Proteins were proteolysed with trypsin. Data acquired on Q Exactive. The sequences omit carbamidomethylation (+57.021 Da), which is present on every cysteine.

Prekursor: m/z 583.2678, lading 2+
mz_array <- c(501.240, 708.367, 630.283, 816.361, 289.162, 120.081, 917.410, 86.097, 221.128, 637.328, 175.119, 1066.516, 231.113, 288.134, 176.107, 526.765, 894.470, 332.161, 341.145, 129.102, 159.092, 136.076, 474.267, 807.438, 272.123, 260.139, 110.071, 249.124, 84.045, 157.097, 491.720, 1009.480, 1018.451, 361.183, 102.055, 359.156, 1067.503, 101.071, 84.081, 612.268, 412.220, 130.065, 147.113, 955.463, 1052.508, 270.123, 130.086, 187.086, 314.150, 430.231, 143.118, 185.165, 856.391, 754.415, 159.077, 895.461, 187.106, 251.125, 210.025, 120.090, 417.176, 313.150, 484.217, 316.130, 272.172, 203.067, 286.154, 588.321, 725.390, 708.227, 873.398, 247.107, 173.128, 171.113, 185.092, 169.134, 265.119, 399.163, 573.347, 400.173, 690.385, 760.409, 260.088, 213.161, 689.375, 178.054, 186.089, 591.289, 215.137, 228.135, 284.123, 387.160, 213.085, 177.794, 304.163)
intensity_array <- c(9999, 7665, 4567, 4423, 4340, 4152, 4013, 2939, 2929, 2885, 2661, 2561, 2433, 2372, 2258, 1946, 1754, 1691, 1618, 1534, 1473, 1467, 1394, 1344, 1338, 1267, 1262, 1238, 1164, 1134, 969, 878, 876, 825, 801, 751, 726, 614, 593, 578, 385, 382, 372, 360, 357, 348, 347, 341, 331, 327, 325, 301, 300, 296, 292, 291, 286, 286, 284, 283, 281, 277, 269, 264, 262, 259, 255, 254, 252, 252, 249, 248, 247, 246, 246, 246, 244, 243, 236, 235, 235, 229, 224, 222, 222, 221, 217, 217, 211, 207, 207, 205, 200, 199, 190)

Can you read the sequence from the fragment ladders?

Given a precursor m/z of 583.2678 and a charge of 2+, the neutral mass equals 1164.521 Da.

Reading from the C-terminal end, the y series starts at water plus a proton (19.018):
y1 175.119: +156.101 = R
y? 289.162: +114.043 = perhaps N, or G + G
y? 501.240: +212.078 = a gap that fits D + P (order open)
y? 630.283: +129.043 = E
y? 816.361: +186.078 = W
y? 917.410: +101.049 = T
y? 1018.451: +101.041 = T
Final y -> MH+: 147.08 = F

The steps fix FTTWE[212.078 Da][114.043 Da]R, where a mass stands for residues that they leave open.

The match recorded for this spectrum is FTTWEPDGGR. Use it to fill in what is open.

The gap of 212.078 is PD, calculated 212.080.
The gap of 114.043 is GG, calculated 114.043.
Total: 1164.520 Da calculated, 1164.521 Da from the precursor.

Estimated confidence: near certain, 99%
Annotation:
84.05,imm. E-H2O
102.06,imm. E
120.08,imm. F
159.09,imm. W
175.12,y1
185.09,internal PD-CO
213.09,internal PD
221.13,a2
231.11,b2-H2O
249.12,b2
251.13,y5++
260.14,internal TW-CO
270.12,internal TW-H2O
288.13,internal TW
289.16,y3
316.13,internal WE
332.16,b3-H2O
387.16,y4-NH3
399.16,internal TWE-H2O
400.17,y7-NH3++
417.18,internal TWE
484.22,y5-NH3
501.24,y5
612.27,y6-H2O
630.28,y6
816.36,y7
917.41,y8
1018.45,y9
Looks chimeric with: VGDSVAYLADR (2+, m/z 583.29): b2 157.10, b3 272.12, b4 359.16, y3 361.18, y4 474.27, y5 637.33, y6 708.37, y7 807.44, y8 894.47, y10 1066.52